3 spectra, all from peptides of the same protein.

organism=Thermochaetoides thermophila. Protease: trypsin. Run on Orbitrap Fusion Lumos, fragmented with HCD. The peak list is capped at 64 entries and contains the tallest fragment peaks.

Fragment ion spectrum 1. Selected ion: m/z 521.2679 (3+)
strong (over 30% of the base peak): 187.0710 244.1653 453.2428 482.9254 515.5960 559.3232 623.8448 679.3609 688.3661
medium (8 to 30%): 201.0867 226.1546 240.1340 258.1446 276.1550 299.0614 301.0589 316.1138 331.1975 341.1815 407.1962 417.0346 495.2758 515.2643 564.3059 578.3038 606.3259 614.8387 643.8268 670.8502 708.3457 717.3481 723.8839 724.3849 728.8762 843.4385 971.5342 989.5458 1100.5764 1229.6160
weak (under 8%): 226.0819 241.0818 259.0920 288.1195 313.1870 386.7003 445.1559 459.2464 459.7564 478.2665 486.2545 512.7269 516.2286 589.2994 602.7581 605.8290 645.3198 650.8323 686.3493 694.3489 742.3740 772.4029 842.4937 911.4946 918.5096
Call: DAEEKALRELMEK
Chance of being right: 0.99
Peak annotations: 187.0710: b2, 201.0867: int. AE, 241.0818: int. EE-H2O, 258.1446: y2-H2O, 259.0920: int. EE, 276.1550: y2, 288.1195: a3, 316.1138: b3, 407.1962: y3, 445.1559: b4, 459.2464: y11+++, 459.7564: y7++, 482.9254: y12+++, 495.2758: y8++, 515.2643: precursor-H2O+++, 515.5960: precursor-NH3+++, 559.3232: y9++, 578.3038: b10++, 614.8387: y10-H2O++, 623.8448: y10++, 643.8268: b11++, 679.3609: y11-H2O++, 688.3661: y11++, 708.3457: b12++, 723.8839: y12++, 724.3849: y12++ isotope, 918.5096: y7, 971.5342: y8-H2O, 989.5458: y8

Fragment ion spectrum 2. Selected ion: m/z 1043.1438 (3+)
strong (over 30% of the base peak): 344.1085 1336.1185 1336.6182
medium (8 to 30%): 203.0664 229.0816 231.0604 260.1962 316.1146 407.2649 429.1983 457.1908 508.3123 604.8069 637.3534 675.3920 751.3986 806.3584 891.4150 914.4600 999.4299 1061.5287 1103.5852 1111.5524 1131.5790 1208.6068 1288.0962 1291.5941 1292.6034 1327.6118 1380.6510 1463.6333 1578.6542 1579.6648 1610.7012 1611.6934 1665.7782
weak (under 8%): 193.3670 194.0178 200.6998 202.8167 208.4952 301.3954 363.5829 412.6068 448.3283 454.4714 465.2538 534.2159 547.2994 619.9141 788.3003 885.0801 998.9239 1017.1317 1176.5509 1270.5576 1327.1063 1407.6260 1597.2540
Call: [+42.0106]-ADDLPPNRPLPSSFDGDDDFYNETFLK
Chance of being right: 0.99
Peak annotations: 203.0664: int. DD-CO, 229.0816: b2, 231.0604: int. DD, 260.1962: y2, 316.1146: a3, 344.1085: b3, 407.2649: y3, 429.1983: a4, 457.1908: b4, 465.2538: int. PPNR, 508.3123: y4, 534.2159: int. PSSFD, 637.3534: y5, 675.3920: int. PPNRPL, 751.3986: y6, 914.4600: y7, 998.9239: y17++, 999.4299: y17++ isotope, 1061.5287: y8, 1103.5852: a10, 1131.5790: b10, 1176.5509: y9, 1291.5941: y10, 1292.6034: y10 isotope, 1327.1063: y23-H2O++, 1327.6118: y23-NH3++, 1336.1185: y23++, 1336.6182: y23++ isotope, 1463.6333: y12, 1578.6542: y13, 1579.6648: y13 isotope

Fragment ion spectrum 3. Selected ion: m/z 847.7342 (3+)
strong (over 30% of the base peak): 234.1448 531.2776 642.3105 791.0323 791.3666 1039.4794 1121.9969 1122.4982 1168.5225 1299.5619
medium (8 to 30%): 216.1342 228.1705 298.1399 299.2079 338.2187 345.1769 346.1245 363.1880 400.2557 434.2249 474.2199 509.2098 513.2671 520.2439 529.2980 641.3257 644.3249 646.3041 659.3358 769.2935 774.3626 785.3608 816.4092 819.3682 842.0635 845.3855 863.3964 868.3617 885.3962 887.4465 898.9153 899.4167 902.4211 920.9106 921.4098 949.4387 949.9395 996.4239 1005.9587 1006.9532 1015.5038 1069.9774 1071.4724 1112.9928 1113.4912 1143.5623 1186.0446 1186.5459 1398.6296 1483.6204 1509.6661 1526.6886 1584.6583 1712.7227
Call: AVKTEDTAAQQVMEHQDQPAESK
Chance of being right: 0.99
Peak annotations: 216.1342: y2-H2O, 228.1705: int. VK, 234.1448: y2, 298.1399: int. PAE, 299.2079: b3, 345.1769: y3-H2O, 346.1245: int. TED, 363.1880: y3, 400.2557: b4, 434.2249: y4, 474.2199: int. KTED, 509.2098: int. HQDQ, 513.2671: y5-H2O, 520.2439: y9++, 529.2980: b5, 531.2776: y5, 641.3257: y6-H2O, 642.3105: y6-NH3, 644.3249: b6, 659.3358: y6, 774.3626: y7, 791.0323: y21+++, 791.3666: y21+++ isotope, 816.4092: b8, 819.3682: y14-NH3++, 842.0635: precursor-NH3+++, 863.3964: y15++, 885.3962: y8-NH3, 887.4465: b9, 898.9153: y16++, 899.4167: y16++ isotope, 902.4211: y8, 949.4387: y17++, 949.9395: y17++ isotope, 1005.9587: b18++, 1006.9532: y18++, 1015.5038: b10, 1039.4794: y9, 1071.4724: y19++, 1112.9928: y20-H2O++, 1113.4912: y20-NH3++, 1121.9969: y20++, 1122.4982: y20++ isotope, 1143.5623: b11, 1168.5225: y10, 1186.0446: y21++, 1186.5459: y21++ isotope, 1299.5619: y11, 1398.6296: y12, 1509.6661: y13-NH3, 1526.6886: y13

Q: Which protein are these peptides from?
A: HIG1 domain-containing protein (CTHT_0048130, G0SAX4, Chaetomium thermophilum).

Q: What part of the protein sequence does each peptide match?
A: ADDLPPNRPLPSSFDGDDDFYNETFLK (2-28), DAEEKALRELMEK (125-137), AVKTEDTAAQQVMEHQDQPAESK (171-193).

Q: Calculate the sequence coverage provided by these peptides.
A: Out of 224 residues, 63; that is 28%.